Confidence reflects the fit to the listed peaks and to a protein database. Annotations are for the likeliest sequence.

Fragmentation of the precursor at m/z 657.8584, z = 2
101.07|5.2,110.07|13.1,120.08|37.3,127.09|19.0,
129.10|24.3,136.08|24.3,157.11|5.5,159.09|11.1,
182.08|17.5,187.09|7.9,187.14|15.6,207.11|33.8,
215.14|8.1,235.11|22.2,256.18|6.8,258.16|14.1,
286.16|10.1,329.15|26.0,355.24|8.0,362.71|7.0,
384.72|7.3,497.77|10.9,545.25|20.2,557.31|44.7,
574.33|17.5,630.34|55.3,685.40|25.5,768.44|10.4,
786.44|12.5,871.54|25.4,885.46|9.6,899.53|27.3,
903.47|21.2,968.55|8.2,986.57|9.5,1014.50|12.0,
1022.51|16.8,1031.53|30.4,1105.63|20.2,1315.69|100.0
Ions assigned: 182.08 is y1, 329.15 is y2, 256.18 is b2, 355.24 is b3, 557.31 is b5, 685.40 is b6, 786.44 is b7, 899.53 is b8, 986.57 is b9, 768.44 is b7-18, 384.72 is b7-18^2, 968.55 is b9-18, 871.54 is a8, 120.08 is immonium F, 136.08 is immonium Y
Best match: RVVSDKTLSFY
Confidence: 0.99
Elemental formula: C60H95N15O18 | Backbone bonds with an ion: 8 of 10 | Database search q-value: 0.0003 | Source protein: ATP-binding cassette sub-family F member 2 (ABCF2, Q9UG63) | Organism: Homo sapiens | Stretches of unproven order: R1-V2, S4-D5
Likely co-fragmented peptide: VWQTVRDHLY, charge 2, m/z 658.84; its peaks: 286.16 is b2, 885.46 is b7, 903.47 is y7, 1022.51 is b8, 1031.53 is y8

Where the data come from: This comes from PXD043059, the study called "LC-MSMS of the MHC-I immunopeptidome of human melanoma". Taxonomy: Homo sapiens. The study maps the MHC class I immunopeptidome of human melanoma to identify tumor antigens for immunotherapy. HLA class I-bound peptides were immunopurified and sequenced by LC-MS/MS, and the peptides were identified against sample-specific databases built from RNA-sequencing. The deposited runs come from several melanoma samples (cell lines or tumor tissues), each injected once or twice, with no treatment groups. Recorded for this sample: extract: MHC class I immunoprecipitated peptides. The experiment did not involve protease digestion of the sample. Measurements were performed with orbitrap as the instrument.